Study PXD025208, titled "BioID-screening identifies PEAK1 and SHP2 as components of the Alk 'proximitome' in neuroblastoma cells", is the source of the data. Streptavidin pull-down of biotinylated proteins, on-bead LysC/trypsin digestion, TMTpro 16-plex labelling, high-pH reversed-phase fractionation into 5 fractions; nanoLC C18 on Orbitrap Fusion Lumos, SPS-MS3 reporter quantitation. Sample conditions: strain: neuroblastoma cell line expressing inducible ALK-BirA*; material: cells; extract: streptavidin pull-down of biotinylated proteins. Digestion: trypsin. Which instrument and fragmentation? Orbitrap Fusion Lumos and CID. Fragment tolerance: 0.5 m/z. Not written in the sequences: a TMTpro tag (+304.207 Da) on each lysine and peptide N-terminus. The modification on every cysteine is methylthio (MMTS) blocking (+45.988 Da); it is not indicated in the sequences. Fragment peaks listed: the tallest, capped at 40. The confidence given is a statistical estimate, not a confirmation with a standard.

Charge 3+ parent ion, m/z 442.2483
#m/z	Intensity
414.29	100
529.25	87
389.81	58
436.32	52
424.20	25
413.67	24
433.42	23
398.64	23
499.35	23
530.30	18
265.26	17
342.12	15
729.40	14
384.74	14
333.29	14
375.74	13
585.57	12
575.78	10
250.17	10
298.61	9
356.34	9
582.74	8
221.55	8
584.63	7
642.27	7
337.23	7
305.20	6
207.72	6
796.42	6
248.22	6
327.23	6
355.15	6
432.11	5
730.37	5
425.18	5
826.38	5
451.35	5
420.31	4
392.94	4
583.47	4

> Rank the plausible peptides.
HGPSLPQER (confidence 99%)

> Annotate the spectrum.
{"b1^2+": 221.55, "b2^2+": 250.17, "y4^2+": 265.26, "b3^2+": 298.61, "b4-H2O^2+": 333.29, "b4^2+": 342.12, "y6-H2O^2+": 356.34, "b5-H2O^2+": 389.81, "b5^2+": 398.64, "y7^2+": 413.67, "y3": 432.11, "y8-H2O^2+": 433.42, "prec-H2O^3+": 436.32, "b2": 499.35, "y4": 529.25, "y4 M+1": 530.30, "b8^2+": 575.78, "y5": 642.27, "y6": 729.40, "y6 M+1": 730.37, "b5": 796.42, "y7": 826.38}

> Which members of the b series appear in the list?
b1, b2, b3, b4, b5 and b8.

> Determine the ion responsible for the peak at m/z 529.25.
Assignment for m/z 529.25: y4, i.e. the last 4 residues (PQER), charge 1+.

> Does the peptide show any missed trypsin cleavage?
It has none.

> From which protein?
Capping protein-inhibiting regulator of actin dynamics (CRACD, Q6ZU35), residues 902 to 910.